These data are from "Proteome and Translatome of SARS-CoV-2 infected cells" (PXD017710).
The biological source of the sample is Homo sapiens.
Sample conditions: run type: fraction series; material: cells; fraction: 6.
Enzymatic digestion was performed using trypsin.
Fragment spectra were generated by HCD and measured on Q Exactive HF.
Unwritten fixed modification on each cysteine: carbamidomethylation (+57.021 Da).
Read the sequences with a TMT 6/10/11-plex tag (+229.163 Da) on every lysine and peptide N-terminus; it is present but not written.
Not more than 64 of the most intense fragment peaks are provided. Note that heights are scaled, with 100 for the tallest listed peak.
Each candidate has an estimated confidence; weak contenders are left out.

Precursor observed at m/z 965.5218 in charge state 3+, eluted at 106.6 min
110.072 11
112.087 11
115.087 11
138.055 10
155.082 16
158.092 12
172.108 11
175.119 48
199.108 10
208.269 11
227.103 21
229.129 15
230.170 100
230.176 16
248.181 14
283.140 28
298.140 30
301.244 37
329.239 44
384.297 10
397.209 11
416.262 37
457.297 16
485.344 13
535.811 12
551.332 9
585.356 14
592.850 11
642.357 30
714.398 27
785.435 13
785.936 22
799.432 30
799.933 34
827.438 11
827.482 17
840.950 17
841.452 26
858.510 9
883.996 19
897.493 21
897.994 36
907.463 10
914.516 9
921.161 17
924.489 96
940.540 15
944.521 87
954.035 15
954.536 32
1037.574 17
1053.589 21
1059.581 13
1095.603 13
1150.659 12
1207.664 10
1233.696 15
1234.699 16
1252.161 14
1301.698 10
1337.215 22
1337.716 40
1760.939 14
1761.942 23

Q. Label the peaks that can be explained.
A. intact tag 230.170, y9+ 924.489, y1+ 175.119, b1+ 329.239, b10-H2O+ 1337.716, y4+ 416.262, a1+ 301.244, b12++ M+1 799.933, y6+ 642.357, b12++ 799.432, internal-PEA 298.140, internal-PGQ 283.140, b4+ 714.398, y17-CH4SO+ M+1 1761.942, internal-PE 227.103, b7-NH3+ 1053.589, b6-NH3+ 897.493, y10+ 1037.574, b5+ 827.482, b2+ 457.297, internal-PG 155.082, y12-CH4SO+ M+1 1234.699, y2-NH3+ 229.129, y12-CH4SO+ 1233.696, b3+ 585.356, y17-CH4SO+ 1760.939, y1-NH3+ 158.092, y11+ 1150.659, b7++ 535.811, internal-PEAV 397.209, R-NH3 immonium 112.087, y8+ 827.438, y9-NH3+ 907.463, b9-NH3+ 1207.664, internal-PE-CO 199.108, b6+ 914.516

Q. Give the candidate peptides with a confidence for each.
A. VQQELSRPGMLEM[+15.9949]LLPGQPEAVAR (confidence 0.98)

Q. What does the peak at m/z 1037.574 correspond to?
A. That peak, m/z 1037.574, is y10+: the last 10 residues (LPGQPEAVAR), charge 1+.

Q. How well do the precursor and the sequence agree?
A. Referenced to the computed m/z of 965.5192, the error is +2.7 ppm.

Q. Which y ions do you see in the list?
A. y1, y4, y6, y8, y9, y10 and y11.